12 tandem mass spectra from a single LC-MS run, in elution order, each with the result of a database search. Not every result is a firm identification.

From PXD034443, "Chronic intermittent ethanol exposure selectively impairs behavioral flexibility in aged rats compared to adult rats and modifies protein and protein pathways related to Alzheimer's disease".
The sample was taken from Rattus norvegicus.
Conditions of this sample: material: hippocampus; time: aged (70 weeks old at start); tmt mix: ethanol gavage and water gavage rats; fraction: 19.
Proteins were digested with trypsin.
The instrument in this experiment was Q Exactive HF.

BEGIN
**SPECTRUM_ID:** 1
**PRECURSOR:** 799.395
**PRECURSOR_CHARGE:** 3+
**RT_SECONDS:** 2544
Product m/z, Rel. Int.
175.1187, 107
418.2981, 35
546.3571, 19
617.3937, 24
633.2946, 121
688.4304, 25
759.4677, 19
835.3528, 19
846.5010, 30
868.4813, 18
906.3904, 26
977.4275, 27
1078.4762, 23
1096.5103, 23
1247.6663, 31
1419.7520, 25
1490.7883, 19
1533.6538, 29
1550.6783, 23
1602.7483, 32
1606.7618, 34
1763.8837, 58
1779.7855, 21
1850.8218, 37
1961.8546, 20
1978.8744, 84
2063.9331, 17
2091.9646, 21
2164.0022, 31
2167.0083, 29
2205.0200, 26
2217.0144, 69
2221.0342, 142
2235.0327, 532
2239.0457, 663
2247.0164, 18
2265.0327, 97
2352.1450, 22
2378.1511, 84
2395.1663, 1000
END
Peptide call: no confident match
Observed mass: 2395.163 Da

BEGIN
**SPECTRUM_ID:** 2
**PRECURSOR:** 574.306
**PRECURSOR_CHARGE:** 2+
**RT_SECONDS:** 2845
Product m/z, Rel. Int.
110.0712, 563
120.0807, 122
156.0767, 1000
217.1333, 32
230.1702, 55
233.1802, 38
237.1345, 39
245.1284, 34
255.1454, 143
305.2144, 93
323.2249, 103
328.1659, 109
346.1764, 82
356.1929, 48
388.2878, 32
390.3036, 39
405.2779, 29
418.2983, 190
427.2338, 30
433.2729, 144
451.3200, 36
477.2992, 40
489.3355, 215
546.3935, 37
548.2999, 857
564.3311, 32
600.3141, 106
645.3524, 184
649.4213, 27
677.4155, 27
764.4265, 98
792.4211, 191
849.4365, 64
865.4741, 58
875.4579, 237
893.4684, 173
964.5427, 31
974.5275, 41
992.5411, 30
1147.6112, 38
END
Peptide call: (tmtpro)-QDPFTVH
ID confidence: secure, 99%
Calculated mass: 1146.5994 Da
Intensity explained: 82%
Observed mass: 1146.597 Da
Assigned peaks:
m/z 156.0767: y1
m/z 255.1454: y2
m/z 356.1929: y3
m/z 600.3141: y5
m/z 433.2729: b1
m/z 548.2999: b2
m/z 645.3524: b3
m/z 792.4211: b4
m/z 893.4684: b5
m/z 992.5411: b6
m/z 237.1345: y2-H2O
m/z 875.4579: b5-H2O
m/z 974.5275: b6-H2O
m/z 405.2779: a1
m/z 764.4265: a4
m/z 865.4741: a5
m/z 964.5427: a6
m/z 1147.6112: prec
m/z 217.1333: int(PF-CO)
m/z 245.1284: int(PF)
m/z 328.1659: int(PFT-H2O)
m/z 346.1764: int(PFT)
m/z 110.0712: Imm-H
m/z 120.0807: Imm-F
m/z 305.2144: tag ion

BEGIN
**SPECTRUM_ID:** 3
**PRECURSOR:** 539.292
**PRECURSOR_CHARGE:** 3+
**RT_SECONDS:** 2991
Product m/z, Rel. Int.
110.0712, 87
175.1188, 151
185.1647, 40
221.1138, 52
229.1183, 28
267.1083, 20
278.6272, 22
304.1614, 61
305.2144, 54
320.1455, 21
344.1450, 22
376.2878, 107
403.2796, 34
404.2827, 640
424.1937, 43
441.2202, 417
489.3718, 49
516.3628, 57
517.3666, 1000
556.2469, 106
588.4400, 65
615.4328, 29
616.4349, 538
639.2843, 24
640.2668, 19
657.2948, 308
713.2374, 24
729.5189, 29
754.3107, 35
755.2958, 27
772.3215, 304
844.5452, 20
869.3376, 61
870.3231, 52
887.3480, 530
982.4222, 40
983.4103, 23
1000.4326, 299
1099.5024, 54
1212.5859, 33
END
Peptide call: (tmtpro)-VLVLDDTN(deam)HER
ID confidence: secure, 99%
Calculated mass: 1614.8538 Da
Intensity explained: 97%
Observed mass: 1614.854 Da
Assigned peaks:
m/z 175.1188: y1
m/z 304.1614: y2
m/z 441.2202: y3
m/z 221.1138: y3++
m/z 556.2469: y4
m/z 278.6272: y4++
m/z 657.2948: y5
m/z 772.3215: y6
m/z 887.3480: y7
m/z 1000.4326: y8
m/z 1099.5024: y9
m/z 1212.5859: y10
m/z 404.2827: b1
m/z 517.3666: b2
m/z 616.4349: b3
m/z 729.5189: b4
m/z 844.5452: b5
m/z 424.1937: y3-NH3
m/z 639.2843: y5-H2O
m/z 640.2668: y5-NH3
m/z 320.1455: y5-H2O++
m/z 754.3107: y6-H2O
m/z 755.2958: y6-NH3
m/z 869.3376: y7-H2O
m/z 870.3231: y7-NH3
m/z 982.4222: y8-H2O
m/z 983.4103: y8-NH3
m/z 376.2878: a1
m/z 489.3718: a2
m/z 588.4400: a3
m/z 229.1183: int(LD)
m/z 267.1083: int(HE)
m/z 344.1450: int(LDD)
m/z 110.0712: Imm-H
m/z 305.2144: tag ion

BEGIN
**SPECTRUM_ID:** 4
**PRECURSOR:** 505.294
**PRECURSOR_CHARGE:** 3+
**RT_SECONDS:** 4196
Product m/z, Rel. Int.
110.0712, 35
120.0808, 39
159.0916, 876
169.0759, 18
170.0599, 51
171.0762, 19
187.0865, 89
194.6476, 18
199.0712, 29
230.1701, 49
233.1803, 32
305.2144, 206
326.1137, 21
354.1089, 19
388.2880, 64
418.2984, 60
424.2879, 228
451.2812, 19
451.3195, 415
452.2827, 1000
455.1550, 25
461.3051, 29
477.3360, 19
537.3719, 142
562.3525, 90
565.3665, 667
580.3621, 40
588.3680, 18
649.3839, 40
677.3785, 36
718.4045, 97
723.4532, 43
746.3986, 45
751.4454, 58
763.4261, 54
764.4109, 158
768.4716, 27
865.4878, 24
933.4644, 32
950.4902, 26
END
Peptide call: (tmtpro)-FIWNS(-h2o)EK(tmtpro)
ID confidence: probable, 85%
Close rivals: (tmtpro)-FIWNSE(-h2o)K(tmtpro) (outside chance, 5%)
Localization is not certain.
Calculated mass: 1512.8586 Da
Intensity explained: 81%
Observed mass: 1512.860 Da
Assigned peaks, taking the likeliest candidate:
m/z 451.3195: y1
m/z 580.3621: y2
m/z 649.3839: y3
m/z 763.4261: y4
m/z 452.2827: b1
m/z 565.3665: b2
m/z 751.4454: b3
m/z 865.4878: b4
m/z 562.3525: y2-H2O
m/z 746.3986: y4-NH3
m/z 424.2879: a1
m/z 537.3719: a2
m/z 723.4532: a3
m/z 171.0762: int(S(-h2o)E-CO)
m/z 199.0712: int(S(-h2o)E)
m/z 120.0808: Imm-F
m/z 159.0916: Imm-W
m/z 305.2144: tag ion

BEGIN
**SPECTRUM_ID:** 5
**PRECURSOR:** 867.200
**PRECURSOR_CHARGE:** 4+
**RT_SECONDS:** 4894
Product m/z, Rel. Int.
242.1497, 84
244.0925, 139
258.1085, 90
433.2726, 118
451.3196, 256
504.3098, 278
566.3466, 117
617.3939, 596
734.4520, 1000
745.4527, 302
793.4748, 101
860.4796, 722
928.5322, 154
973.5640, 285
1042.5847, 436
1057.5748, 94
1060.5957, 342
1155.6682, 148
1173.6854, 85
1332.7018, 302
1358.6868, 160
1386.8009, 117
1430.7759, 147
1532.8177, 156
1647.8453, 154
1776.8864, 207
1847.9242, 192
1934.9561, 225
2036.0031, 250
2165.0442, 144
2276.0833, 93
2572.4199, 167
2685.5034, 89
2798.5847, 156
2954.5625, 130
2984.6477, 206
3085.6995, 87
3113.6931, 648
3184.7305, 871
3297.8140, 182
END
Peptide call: (tmtpro)-QAIQDLSLQETSAEDTVFQEGHPWK(tmtpro)
ID confidence: secure, 99%
Calculated mass: 3464.7709 Da
Intensity explained: 70%
Observed mass: 3464.771 Da
Assigned peaks:
m/z 451.3196: y1
m/z 734.4520: y3
m/z 928.5322: y5
m/z 1057.5748: y6
m/z 1332.7018: y8
m/z 1532.8177: y10
m/z 1647.8453: y11
m/z 1776.8864: y12
m/z 1847.9242: y13
m/z 1934.9561: y14
m/z 2036.0031: y15
m/z 2165.0442: y16
m/z 433.2726: b1
m/z 504.3098: b2
m/z 617.3939: b3
m/z 745.4527: b4
m/z 860.4796: b5
m/z 973.5640: b6
m/z 1060.5957: b7
m/z 1173.6854: b8
m/z 1430.7759: b10
m/z 2276.0833: y17-NH3
m/z 1042.5847: b7-H2O
m/z 1155.6682: b8-H2O
m/z 242.1497: int(IQ)
m/z 244.0925: int(QD)
m/z 258.1085: int(QE)

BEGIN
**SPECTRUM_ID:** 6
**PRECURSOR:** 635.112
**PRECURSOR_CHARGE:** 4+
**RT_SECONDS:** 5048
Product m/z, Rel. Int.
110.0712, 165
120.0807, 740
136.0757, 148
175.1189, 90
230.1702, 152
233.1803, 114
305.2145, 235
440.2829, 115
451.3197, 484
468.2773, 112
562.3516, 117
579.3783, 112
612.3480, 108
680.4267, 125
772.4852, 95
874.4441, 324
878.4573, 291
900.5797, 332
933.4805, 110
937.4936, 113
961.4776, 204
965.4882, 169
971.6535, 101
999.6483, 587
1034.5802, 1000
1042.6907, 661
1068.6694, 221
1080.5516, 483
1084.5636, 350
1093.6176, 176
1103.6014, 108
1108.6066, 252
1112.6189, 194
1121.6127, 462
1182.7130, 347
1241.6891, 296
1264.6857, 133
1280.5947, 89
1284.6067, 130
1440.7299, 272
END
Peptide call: (tmtpro)-YK(tmtpro)VC(triox)NYGLIFTQK(tmtpro)
ID confidence: probable, 85%
Close rivals: anything else (outside chance, 15%)
Calculated mass: 2536.4181 Da
Intensity explained: 32%
Observed mass: 2536.419 Da
Assigned peaks:
m/z 451.3197: y1
m/z 579.3783: y2
m/z 680.4267: y3
m/z 468.2773: b1
m/z 900.5797: b2
m/z 999.6483: b3
m/z 1264.6857: b5
m/z 562.3516: y2-NH3
m/z 440.2829: a1
m/z 971.6535: a3
m/z 120.0807: Imm-F
m/z 136.0757: Imm-Y
m/z 305.2145: tag ion

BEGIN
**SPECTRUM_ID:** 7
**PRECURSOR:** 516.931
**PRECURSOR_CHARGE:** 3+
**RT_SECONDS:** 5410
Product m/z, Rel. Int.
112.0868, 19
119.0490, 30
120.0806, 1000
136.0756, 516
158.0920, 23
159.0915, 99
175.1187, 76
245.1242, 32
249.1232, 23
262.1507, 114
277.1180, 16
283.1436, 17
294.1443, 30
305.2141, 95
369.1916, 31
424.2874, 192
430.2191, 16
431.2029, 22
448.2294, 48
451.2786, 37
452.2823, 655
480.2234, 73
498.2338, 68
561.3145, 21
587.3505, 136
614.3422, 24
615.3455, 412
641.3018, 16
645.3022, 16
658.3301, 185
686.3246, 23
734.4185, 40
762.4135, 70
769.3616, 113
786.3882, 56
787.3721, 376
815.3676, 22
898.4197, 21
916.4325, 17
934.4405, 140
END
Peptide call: (tmtpro)-FYFEN(-nh3)LWSR
ID confidence: favoured, 75%
Close rivals: anything else (outside chance, 25%)
Observed mass: 1547.771 Da
Assigned peaks:
m/z 175.1187: y1
m/z 262.1507: y2
m/z 448.2294: y3
m/z 561.3145: y4
m/z 658.3301: y5
m/z 787.3721: y6
m/z 934.4405: y7
m/z 452.2823: b1
m/z 615.3455: b2
m/z 762.4135: b3
m/z 158.0920: y1-NH3
m/z 245.1242: y2-NH3
m/z 430.2191: y3-H2O
m/z 431.2029: y3-NH3
m/z 641.3018: y5-NH3
m/z 769.3616: y6-H2O
m/z 916.4325: y7-H2O
m/z 424.2874: a1
m/z 587.3505: a2
m/z 734.4185: a3
m/z 249.1232: int(FE-CO)
m/z 277.1180: int(FE)
m/z 112.0868: Imm-R-NH3
m/z 120.0806: Imm-F
m/z 136.0756: Imm-Y
m/z 159.0915: Imm-W
m/z 305.2141: tag ion

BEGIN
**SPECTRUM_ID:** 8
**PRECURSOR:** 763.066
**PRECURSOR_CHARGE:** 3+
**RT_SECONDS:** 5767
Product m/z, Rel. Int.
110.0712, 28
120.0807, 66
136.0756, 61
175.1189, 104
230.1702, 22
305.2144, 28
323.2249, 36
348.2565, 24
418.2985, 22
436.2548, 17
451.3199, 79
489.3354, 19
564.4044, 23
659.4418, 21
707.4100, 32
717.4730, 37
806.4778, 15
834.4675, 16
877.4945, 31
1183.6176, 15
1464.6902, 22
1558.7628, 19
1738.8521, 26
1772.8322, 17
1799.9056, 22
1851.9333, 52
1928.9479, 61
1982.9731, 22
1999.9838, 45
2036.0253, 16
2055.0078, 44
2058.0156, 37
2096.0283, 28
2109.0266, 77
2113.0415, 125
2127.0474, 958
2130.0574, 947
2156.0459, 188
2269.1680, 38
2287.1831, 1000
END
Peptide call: not identified
Observed mass: 2286.176 Da

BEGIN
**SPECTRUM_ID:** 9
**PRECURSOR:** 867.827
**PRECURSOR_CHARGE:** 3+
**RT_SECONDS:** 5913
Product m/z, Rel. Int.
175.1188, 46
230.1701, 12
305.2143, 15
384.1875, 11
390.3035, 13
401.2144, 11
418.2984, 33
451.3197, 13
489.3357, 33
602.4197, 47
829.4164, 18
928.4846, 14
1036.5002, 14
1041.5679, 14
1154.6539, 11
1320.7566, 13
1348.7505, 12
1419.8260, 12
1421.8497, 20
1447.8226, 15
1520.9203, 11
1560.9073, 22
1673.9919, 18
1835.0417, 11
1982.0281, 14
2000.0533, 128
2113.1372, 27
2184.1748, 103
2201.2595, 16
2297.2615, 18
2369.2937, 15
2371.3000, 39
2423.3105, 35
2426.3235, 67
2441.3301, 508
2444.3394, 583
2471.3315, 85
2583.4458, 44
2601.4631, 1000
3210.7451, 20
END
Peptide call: no confident match
Observed mass: 2600.459 Da

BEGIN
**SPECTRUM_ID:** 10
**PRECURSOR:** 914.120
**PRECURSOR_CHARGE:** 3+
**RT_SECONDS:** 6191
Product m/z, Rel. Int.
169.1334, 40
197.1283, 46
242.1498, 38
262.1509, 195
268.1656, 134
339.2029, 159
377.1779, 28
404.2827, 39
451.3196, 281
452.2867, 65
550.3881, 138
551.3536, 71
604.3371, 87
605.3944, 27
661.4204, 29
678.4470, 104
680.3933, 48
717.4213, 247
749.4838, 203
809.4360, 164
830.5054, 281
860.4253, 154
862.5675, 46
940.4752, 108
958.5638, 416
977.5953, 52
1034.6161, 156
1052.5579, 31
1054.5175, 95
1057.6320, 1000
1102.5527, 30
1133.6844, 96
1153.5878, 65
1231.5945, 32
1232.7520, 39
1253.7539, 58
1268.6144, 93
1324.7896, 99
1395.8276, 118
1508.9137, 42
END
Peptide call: (tmtpro)-VFEEMNVDLQEELPSLWN(deam)SR
ID confidence: secure, 99%
Calculated mass: 2739.3386 Da
Intensity explained: 22%
Observed mass: 2739.338 Da
Assigned peaks:
m/z 262.1509: y2
m/z 377.1779: y3
m/z 860.4253: y7
m/z 1102.5527: y9
m/z 1231.5945: y10
m/z 404.2827: b1
m/z 551.3536: b2
m/z 680.3933: b3
m/z 809.4360: b4
m/z 940.4752: b5
m/z 1054.5175: b6
m/z 1153.5878: b7
m/z 1268.6144: b8

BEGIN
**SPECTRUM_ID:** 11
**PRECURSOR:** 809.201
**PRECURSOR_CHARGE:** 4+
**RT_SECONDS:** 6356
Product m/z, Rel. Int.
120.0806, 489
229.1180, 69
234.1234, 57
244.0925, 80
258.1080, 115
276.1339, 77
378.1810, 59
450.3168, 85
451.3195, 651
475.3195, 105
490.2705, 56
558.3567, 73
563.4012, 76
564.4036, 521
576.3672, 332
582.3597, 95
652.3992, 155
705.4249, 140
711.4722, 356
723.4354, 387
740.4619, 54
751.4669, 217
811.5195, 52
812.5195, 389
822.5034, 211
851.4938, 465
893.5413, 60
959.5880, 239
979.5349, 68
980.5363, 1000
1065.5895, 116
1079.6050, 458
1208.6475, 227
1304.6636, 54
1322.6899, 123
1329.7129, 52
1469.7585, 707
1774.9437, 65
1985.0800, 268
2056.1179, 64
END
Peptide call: (tmtpro)-LAYVAAGDLAPINAFIGGLAAQEVMK(tmtpro) plus a sodium ion in place of a proton (+21.982 Da), site not determined
ID confidence: uncertain, 40%
Close rivals: anything else (uncertain, 60%)
Observed mass: 3232.775 Da
Assigned peaks:
m/z 451.3195: y1
m/z 582.3597: y2
m/z 1329.7129: y10
m/z 1774.9437: y14
m/z 1985.0800: y16
m/z 2056.1179: y17
m/z 652.3992: b3
m/z 751.4669: b4
m/z 822.5034: b5
m/z 893.5413: b6
m/z 1065.5895: b8
m/z 244.0925: int(AGD)
m/z 120.0806: Imm-F

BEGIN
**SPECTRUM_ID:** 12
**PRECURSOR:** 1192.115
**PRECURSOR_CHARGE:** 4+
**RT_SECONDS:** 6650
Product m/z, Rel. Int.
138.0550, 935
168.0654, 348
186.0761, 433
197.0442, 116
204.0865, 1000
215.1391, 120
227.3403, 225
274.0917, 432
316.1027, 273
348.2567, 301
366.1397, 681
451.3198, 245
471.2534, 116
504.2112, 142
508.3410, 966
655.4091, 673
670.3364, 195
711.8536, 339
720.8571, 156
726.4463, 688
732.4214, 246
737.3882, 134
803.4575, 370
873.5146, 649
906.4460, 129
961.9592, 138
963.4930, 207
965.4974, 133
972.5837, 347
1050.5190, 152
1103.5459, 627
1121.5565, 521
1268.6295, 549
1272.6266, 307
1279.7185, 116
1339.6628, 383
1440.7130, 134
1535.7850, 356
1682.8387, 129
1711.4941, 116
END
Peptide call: (tmtpro)-VQEAAC(cam)SAFATLEEEAC(cam)TELVPYLSYILDTLVFAFGK(tmtpro) as its M+1 isotope
ID confidence: probable, 90%
Calculated mass: 4763.4251 Da
Intensity explained: 54%
Observed mass: 4764.431 Da (M+1 peak)
Assigned peaks:
m/z 451.3198: y1
m/z 508.3410: y2
m/z 655.4091: y3
m/z 726.4463: y4
m/z 873.5146: y5
m/z 972.5837: y6
m/z 732.4214: b4
m/z 803.4575: b5
m/z 963.4930: b6
m/z 1050.5190: b7
m/z 1121.5565: b8
m/z 1268.6295: b9
m/z 1339.6628: b10
m/z 1440.7130: b11
m/z 1682.8387: b13
m/z 1103.5459: b8-H2O
m/z 1535.7850: b12-H2O
m/z 215.1391: int(TL)
m/z 504.2112: int(C(cam)TEL)
m/z 737.3882: int(PYLSYI)